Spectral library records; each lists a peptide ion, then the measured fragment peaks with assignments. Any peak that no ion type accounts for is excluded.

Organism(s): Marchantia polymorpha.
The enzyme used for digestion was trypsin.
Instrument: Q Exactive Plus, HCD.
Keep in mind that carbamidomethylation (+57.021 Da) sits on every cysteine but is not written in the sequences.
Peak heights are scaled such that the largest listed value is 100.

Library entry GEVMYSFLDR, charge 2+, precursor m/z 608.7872
102.055 7 immonium E
104.053 8 immonium M
120.081 12 immonium F
136.075 13 immonium Y
159.076 27 a2+
175.118 32 y1+
187.071 72 b2+
201.123 6 EV-CO internal
203.121 19 VM-CO internal
229.118 5 EV internal
231.115 8 VM internal
258.144 13 a3+
273.117 3 y2-NH3+
286.138 57 b3+
290.144 4 y2+
403.228 7 y3+
417.177 5 b4+
550.297 14 y4+
637.328 63 y5+
782.377 3 y6-H2O+
800.391 100 y6+
931.430 79 y7+
1030.503 24 y8+
Certainty: 99%

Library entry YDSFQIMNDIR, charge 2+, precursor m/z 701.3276
101.071 14 immonium Q
120.081 25 immonium F
136.076 88 immonium Y
175.119 23 y1+
203.066 5 DS internal
207.113 34 SF-CO internal
235.107 15 SF internal
251.102 33 a2+
276.134 15 FQ internal
279.097 71 b2+
288.202 100 y2+
345.155 4 SFQ-H2O internal
348.119 28 b3-H2O+
363.165 11 SFQ internal
366.129 37 b3+
403.229 7 y3+
436.224 6 y7-H2O++
478.192 6 DSFQ internal
485.200 9 a4+
495.190 8 b4-H2O+
513.195 5 b4+
517.271 25 y4+
631.283 6 y5-NH3+
641.256 9 b5+
648.313 91 y5+
761.397 94 y6+
871.443 7 y7-H2O+
872.429 23 y7-NH3+
889.455 73 y7+
1036.522 26 y8+
1123.556 46 y9+
1238.579 16 y10+
Certainty: 99%

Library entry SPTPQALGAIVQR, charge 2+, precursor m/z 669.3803
101.071 8 immonium Q
157.097 18 a2+
171.112 8 LG internal
175.119 14 y1+
185.092 31 b2+
199.107 7 PT internal
226.118 25 PQ internal
286.138 18 b3+
297.155 15 PQA internal
309.154 7 TPQ-H2O internal
327.166 7 TPQ internal
402.244 7 y3+
410.239 10 PQAL internal
515.329 7 y4+
518.301 11 y10-NH3++
526.813 100 y10++
568.331 18 y11-H2O++
577.335 10 y11++
586.366 6 y5+
643.386 54 y6+
756.473 28 y7+
827.509 52 y8+
955.566 17 y9+
1052.619 89 y10+
1153.672 16 y11+
Certainty: 99%

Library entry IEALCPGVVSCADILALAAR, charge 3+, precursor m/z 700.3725
133.043 25 immonium C(cam)
175.118 30 y1+
215.138 20 a2+
243.133 38 b2+
246.155 22 y2+
248.069 13 SC internal
254.149 17 PGV internal
314.169 35 b3+
317.192 39 y3+
347.100 12 CAD internal
353.214 19 PGVV internal
399.259 11 a4+
427.254 15 b4+
430.276 49 y4+
434.133 19 SCAD internal
474.198 22 EALC internal
501.313 100 y5+
587.285 25 b5+
614.397 99 y6+
727.479 27 y7+
741.353 16 b7+
756.909 17 y15++
840.427 39 b8+
842.510 53 y8+
913.547 38 y9+
939.489 13 b9+
1073.578 21 y10+
1160.601 50 y11+
1259.657 14 y12+
Certainty: 99%